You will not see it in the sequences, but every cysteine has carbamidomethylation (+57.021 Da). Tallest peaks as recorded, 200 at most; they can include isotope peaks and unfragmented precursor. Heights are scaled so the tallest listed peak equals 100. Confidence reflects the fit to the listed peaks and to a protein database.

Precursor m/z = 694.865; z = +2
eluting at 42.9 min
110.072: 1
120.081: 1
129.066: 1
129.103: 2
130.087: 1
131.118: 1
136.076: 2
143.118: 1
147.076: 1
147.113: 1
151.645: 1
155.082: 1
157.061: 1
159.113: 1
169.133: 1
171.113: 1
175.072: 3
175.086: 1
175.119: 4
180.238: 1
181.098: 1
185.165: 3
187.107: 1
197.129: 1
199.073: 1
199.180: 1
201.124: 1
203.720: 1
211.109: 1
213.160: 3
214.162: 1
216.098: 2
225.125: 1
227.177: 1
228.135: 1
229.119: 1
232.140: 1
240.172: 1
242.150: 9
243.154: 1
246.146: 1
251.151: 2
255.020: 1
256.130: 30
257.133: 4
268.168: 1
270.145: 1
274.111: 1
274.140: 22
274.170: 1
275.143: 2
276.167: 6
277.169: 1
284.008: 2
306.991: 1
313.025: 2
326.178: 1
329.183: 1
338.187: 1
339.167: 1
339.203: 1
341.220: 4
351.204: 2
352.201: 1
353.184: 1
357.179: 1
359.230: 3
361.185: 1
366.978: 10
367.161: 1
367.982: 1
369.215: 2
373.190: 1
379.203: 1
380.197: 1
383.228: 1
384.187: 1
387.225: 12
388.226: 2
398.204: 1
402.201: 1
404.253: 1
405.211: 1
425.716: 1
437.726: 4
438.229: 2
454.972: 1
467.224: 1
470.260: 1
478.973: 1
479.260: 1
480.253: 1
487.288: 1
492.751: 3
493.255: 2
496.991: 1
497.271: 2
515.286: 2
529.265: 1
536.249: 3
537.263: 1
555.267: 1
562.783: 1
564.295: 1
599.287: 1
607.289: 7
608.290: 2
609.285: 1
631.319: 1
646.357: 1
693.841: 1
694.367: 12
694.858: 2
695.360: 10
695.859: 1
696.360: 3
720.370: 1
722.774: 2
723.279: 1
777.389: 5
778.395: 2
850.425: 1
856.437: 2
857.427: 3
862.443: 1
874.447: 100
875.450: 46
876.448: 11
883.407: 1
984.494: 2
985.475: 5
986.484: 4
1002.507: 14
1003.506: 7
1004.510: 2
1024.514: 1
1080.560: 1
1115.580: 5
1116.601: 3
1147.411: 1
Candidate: SSVLQPGIAMETR
Match confidence: confident, 99%
Mods: none
Monoisotopic mass: 1387.7129 Da
Bonds covered: 11 of 12
Protein: Cyclic nucleotide-gated channel alpha-3 (CNGA3, Q16281)
Fragment annotation: 143.118 (int. GI-CO); 147.076 (a2); 155.082 (int. PG); 157.061 (b2-H2O); 159.113 (int. SV-CO); 171.113 (int. GI); 175.072 (b2); 175.119 (y1); 185.165 (int. VL-CO); 187.107 (int. SV); 213.160 (int. VL); 214.162 (int. VL 13C); 242.150 (int. LQ); 243.154 (int. LQ 13C); 246.146 (a3); 256.130 (b3-H2O); 257.133 (b3-H2O 13C); 268.168 (int. PGI); 274.140 (b3); 275.143 (b3 13C); 276.167 (y2); 277.169 (y2 13C); 339.203 (int. LQP); 341.220 (int. VLQ); 359.230 (a4); 369.215 (b4-H2O); 373.190 (int. GIAM); 380.197 (y7-H2O++); 387.225 (b4); 388.226 (b4 13C); 405.211 (y3); 437.726 (y8++); 438.229 (y8++ 13C); 487.288 (a5); 492.751 (y9-H2O++); 493.255 (y9-H2O++ 13C); 497.271 (b5-H2O); 515.286 (b5); 536.249 (y4); 599.287 (int. PGIAME); 607.289 (y5); 608.290 (y5 13C); 720.370 (y6); 777.389 (y7); 778.395 (y7 13C); 856.437 (y8-H2O); 857.427 (y8-NH3); 874.447 (y8); 875.450 (y8 13C); 876.448 (y8 13C2); 984.494 (y9-H2O); 985.475 (y9-NH3); 986.484 (y9-NH3 13C); 1002.507 (y9); 1003.506 (y9 13C); 1004.510 (y9 13C2); 1115.580 (y10)

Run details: The sample under study is from Homo sapiens. The peptide ions were fragmented by HCD.